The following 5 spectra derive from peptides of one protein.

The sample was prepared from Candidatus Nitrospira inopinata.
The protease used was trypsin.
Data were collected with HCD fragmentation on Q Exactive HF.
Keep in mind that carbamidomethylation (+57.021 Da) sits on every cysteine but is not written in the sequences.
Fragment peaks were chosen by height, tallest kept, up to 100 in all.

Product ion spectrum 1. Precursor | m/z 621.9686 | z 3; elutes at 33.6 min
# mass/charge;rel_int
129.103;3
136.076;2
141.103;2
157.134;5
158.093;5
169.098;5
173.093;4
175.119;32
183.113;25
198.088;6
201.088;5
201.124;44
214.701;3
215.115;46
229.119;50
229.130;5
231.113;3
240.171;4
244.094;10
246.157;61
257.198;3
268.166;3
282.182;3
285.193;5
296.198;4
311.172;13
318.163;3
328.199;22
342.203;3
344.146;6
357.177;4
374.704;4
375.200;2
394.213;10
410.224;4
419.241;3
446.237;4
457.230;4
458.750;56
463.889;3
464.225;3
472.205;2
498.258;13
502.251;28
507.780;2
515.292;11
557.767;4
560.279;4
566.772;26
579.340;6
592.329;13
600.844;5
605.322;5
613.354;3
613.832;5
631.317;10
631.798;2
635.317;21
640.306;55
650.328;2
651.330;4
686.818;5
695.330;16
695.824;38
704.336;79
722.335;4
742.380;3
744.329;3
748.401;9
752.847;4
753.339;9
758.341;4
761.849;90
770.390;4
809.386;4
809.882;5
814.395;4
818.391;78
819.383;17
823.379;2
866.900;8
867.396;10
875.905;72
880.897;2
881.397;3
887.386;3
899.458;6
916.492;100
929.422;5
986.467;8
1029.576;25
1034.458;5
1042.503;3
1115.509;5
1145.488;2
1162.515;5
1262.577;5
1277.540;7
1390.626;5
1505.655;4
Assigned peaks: y1-NH3 158.093, int. AE-CO 173.093, y1 175.119, int. AE 201.088, a2 201.124, b2 229.119, y2-NH3 229.130, int. DQ 244.094, y2 246.157, b3 342.203, int. DLD 344.146, int. LDQ 357.177, y3 375.200, y7^2+ 394.213, y4 446.237, b4 457.230, int. DLDQ 472.205, y9^2+ 502.251, y10-H2O^2+ 557.767, y5 560.279, y10^2+ 566.772, y6 631.317, y11-NH3^2+ 631.798, y11^2+ 640.306, y12-H2O^2+ 695.330, y12-NH3^2+ 695.824, y12^2+ 704.336, y13-H2O^2+ 752.847, y13-NH3^2+ 753.339, y13^2+ 761.849, y7-NH3 770.390, y14-H2O^2+ 809.386, y14-H2O^2+ 13C 809.882, y14^2+ 818.391, y15-H2O^2+ 866.900, y15-NH3^2+ 867.396, y15^2+ 875.905, y9-NH3 986.467, y10-NH3 1115.509, y11-NH3 1262.577, y12-NH3 1390.626, y13-NH3 1505.655
Peptide: LDLDQFESERANAEAR (near certain)

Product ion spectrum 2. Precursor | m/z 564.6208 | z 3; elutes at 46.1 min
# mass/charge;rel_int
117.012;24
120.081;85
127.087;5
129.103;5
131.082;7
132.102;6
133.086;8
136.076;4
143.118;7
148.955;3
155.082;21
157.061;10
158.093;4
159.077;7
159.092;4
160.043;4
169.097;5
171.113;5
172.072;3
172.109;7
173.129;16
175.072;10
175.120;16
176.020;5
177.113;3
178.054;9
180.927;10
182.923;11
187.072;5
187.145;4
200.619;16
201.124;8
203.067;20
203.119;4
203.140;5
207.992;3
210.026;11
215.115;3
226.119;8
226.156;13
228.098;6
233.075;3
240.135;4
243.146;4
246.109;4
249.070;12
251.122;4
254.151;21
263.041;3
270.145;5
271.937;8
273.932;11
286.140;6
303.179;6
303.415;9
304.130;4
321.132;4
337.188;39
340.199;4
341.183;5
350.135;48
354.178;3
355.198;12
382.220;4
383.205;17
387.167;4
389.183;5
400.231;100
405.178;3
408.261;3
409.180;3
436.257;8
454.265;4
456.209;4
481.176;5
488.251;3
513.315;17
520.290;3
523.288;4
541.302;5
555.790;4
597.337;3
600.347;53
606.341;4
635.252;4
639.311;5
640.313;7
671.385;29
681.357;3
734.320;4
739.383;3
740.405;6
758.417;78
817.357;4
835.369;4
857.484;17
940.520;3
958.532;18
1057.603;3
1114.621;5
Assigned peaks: imm(F) 120.081, int. PG-CO 127.087, int. SA-CO 131.082, int. PG 155.082, y1-NH3 158.093, int. SA 159.077, int. PA 169.097, int. VT-CO 173.129, a2 175.072, y1 175.120, y4^2+ 200.619, int. VT 201.124, b2 203.067, y2-NH3 215.115, int. PAG 226.119, int. SAS-H2O 228.098, int. SAS 246.109, int. PGV 254.151, y3 303.179, b3 350.135, int. PGVT 355.198, y4-H2O 382.220, y4-NH3 383.205, y4 400.231, int. PGVTV 454.265, b4 481.176, y5 513.315, int. PGVTVS 541.302, y13-H2O^2+ 597.337, y6 600.347, y13^2+ 606.341, b6 635.252, y7 671.385, b7 734.320, y8-H2O 740.405, y8 758.417, b8-H2O 817.357, b8 835.369, y9 857.484, y10-H2O 940.520, y10 958.532, y11 1057.603, y12 1114.621
Peptide: SDFMPGVTVSASLPAGR (near certain)

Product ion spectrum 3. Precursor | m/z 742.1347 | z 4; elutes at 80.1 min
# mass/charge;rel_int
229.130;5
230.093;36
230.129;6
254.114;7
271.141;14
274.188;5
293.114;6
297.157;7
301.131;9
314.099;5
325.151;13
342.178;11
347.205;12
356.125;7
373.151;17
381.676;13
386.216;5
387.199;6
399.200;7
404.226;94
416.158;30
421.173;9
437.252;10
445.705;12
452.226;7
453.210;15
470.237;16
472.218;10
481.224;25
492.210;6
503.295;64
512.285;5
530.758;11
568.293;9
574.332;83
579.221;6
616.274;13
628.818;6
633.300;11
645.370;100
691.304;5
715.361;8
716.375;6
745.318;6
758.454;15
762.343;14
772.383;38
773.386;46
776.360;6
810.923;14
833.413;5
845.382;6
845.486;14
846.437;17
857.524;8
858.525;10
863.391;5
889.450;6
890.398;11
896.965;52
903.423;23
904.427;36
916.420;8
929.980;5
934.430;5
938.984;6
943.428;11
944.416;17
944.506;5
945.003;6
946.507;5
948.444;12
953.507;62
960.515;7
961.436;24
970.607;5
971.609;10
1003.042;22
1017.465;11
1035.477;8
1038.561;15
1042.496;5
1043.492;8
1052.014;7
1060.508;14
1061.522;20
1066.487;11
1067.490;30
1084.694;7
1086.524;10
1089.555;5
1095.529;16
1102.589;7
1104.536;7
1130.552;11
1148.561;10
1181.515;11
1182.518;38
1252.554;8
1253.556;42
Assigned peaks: y2-NH3 229.130, b3-NH3 254.114, b3 271.141, int. YE 293.114, b4-NH3 325.151, b4 342.178, y3 347.205, y4-H2O 386.216, y4-NH3 387.199, y4 404.226, int. QYE 421.173, b5-H2O 452.226, b5-NH3 453.210, b5 470.237, int. AQYE 492.210, y5 503.295, y6 574.332, b6-NH3 616.274, b6 633.300, y7 645.370, b7-NH3 745.318, y8 758.454, b7 762.343, y15^2+ 810.923, y9 845.486, y16^2+ 846.437, b16^2+ 889.450, b8 890.398, y17^2+ 896.965, b17-H2O^2+ 929.980, b17^2+ 938.984, b9-H2O 943.428, b9-NH3 944.416, y18-H2O^2+ 944.506, y18-NH3^2+ 945.003, y18^2+ 953.507, y10 960.515, b9 961.436, y19^2+ 1003.042, y20^2+ 1038.561, b10-H2O 1042.496, b19-H2O^2+ 1052.014, b10 1060.508, y11 1089.555, b20-H2O^2+ 1095.529, y21^2+ 1102.589, b20^2+ 1104.536
Peptide: QAAAQYEQAVLTAFREVEDSLAAVGTAR (near certain)

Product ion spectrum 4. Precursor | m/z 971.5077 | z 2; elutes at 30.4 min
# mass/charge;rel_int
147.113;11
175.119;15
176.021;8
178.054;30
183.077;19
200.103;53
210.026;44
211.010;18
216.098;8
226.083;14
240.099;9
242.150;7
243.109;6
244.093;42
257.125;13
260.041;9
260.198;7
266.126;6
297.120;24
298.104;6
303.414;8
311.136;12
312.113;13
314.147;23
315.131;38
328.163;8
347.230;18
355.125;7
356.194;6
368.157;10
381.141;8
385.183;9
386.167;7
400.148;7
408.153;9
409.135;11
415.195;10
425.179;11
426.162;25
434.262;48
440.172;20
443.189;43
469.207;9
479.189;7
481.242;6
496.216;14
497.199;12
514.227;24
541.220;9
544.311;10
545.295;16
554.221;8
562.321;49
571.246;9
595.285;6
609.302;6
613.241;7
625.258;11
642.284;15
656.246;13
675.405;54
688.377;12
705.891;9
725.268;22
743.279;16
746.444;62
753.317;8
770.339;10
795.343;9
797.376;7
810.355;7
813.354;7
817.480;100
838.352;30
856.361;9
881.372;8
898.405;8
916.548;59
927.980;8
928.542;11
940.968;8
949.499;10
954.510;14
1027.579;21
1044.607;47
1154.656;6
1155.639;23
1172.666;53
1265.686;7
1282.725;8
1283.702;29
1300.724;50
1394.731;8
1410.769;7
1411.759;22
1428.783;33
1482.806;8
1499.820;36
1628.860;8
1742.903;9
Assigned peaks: y1 147.113, b2-NH3 183.077, b2 200.103, int. QS 216.098, int. NE-H2O 226.083, int. LQ 242.150, int. QN 243.109, int. NE 244.093, int. QQ 257.125, y2 260.198, b3-NH3 297.120, b3 314.147, int. NEA 315.131, int. AQQ 328.163, y3 347.230, int. QQV 356.194, int. QQQ 385.183, a4 415.195, b4-H2O 425.179, b4-NH3 426.162, y4 434.262, b4 443.189, b5-H2O 496.216, b5-NH3 497.199, b5 514.227, y5-H2O 544.311, y5-NH3 545.295, y5 562.321, b6-NH3 625.258, b6 642.284, y6 675.405, y13-H2O^2+ 705.891, y7 746.444, b7-NH3 753.317, b7 770.339, y8 817.480, b8-NH3 881.372, b8 898.405, y9 916.548, y10-NH3 1027.579, y10 1044.607, y11-H2O 1154.656, y11-NH3 1155.639, y11 1172.666, y12-H2O 1282.725, y12-NH3 1283.702, y12 1300.724, y13-H2O 1410.769, y13-NH3 1411.759, y13 1428.783, y14-NH3 1482.806, y14 1499.820, y15 1628.860, y16 1742.903
Peptide: AQNEAQQQQVAALQSSLK (near certain)

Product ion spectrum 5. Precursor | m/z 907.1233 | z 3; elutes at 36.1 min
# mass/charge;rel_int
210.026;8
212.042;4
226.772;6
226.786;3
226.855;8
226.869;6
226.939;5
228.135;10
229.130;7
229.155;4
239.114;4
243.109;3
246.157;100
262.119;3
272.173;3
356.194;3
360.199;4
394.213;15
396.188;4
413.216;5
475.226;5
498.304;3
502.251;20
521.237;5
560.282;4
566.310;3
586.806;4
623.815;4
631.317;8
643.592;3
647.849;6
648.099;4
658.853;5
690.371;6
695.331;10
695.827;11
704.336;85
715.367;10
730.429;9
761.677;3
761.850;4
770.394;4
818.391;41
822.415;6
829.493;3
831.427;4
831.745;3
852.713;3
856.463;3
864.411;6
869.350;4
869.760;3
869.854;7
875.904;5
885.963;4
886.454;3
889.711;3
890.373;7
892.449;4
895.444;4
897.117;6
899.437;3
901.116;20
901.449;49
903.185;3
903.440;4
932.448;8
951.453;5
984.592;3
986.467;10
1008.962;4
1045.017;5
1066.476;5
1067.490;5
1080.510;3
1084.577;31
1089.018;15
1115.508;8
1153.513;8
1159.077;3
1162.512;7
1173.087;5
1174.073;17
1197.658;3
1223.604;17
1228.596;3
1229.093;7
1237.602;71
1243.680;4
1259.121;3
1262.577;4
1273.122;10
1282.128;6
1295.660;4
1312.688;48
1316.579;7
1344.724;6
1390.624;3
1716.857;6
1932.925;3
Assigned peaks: b2 228.135, y2-NH3 229.130, int. NQ 243.109, y2 246.157, b3 356.194, y7^2+ 394.213, b4-NH3 396.188, b4 413.216, int. RLDL 498.304, y9^2+ 502.251, y5 560.282, y6 631.317, b12-H2O^2+ 647.849, y12-H2O^2+ 695.331, y12-NH3^2+ 695.827, y12^2+ 704.336, y13^2+ 761.850, y7-NH3 770.394, y14^2+ 818.391, b8 856.463, y15^2+ 875.904, y8-NH3 899.437, precursor-H2O^3+ 901.116, precursor-NH3^3+ 901.449, y16^2+ 932.448, y9-NH3 986.467, b18^2+ 1045.017, b10 1084.577, y19-NH3^2+ 1089.018, y10-NH3 1115.508, b21^2+ 1173.087, y21-NH3^2+ 1174.073, b11 1197.658, b22-H2O^2+ 1228.596, b22-NH3^2+ 1229.093, b22^2+ 1237.602, y11-NH3 1262.577, b23^2+ 1273.122, b12-NH3 1295.660, b12 1312.688, b15 1716.857, b17 1932.925
Peptide: LNQGLSSRLDLDQFESERANAEAR (near certain)

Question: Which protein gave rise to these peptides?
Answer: Outer membrane protein OprM (oprM, A0A0S4KS28).

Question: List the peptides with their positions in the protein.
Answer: SDFMPGVTVSASLPAGR (92-108), LNQGLSSRLDLDQFESERANAEAR (203-226), LDLDQFESERANAEAR (211-226), QAAAQYEQAVLTAFREVEDSLAAVGTAR (360-387), AQNEAQQQQVAALQSSLK (388-405).

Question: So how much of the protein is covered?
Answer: Coverage 18% (87/472 residues).